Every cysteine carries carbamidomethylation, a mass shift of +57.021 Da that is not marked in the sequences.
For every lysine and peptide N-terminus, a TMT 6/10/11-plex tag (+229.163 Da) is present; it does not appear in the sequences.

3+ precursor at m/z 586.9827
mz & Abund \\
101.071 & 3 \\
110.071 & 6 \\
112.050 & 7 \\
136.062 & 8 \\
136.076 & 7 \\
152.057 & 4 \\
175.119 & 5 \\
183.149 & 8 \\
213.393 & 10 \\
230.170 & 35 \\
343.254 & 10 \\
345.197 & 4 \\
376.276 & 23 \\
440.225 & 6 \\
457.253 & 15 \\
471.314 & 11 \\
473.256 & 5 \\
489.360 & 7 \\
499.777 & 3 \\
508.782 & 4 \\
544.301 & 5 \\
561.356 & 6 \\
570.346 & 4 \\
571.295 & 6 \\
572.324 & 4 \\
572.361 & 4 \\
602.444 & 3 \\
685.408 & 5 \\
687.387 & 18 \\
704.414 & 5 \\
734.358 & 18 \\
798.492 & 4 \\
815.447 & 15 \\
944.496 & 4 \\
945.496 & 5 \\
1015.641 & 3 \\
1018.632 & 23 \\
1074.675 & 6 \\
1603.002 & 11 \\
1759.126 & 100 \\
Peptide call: LQTDQPIYNPGQR (99%)
Formula: C74[13C]4H124N21[15N]O24
Precursor mass error: -0.0 ppm
Share of listed intensity explained: 37%
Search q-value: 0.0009
Residues whose order the peaks leave open: P6-I7, P10-Q12
Fragment ions: 101.071 -> imm Q, 136.076 -> imm Y, 175.119 -> y1, 230.170 -> whole tag, 343.254 -> b1, 440.225 -> y4-NH3, 457.253 -> y4, 471.314 -> b2, 571.295 -> y5, 572.361 -> b3, 687.387 -> b4, 734.358 -> y6, 815.447 -> b5, 944.496 -> y8, 945.496 -> y8 isotope

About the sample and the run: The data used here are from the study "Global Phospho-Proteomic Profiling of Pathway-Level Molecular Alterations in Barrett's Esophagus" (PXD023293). Derived from Homo sapiens. Recorded for this sample: material: esophageal biopsy; multiplexed: Barrett's esophagus, paired adjacent normal and non-Barrett's control biopsies. Proteolysis was carried out with trypsin. The mass spectrometer was Q Exactive HF-X. These are deconvoluted peaks, so an ion of higher charge, the precursor included, can appear at its 1+ m/z.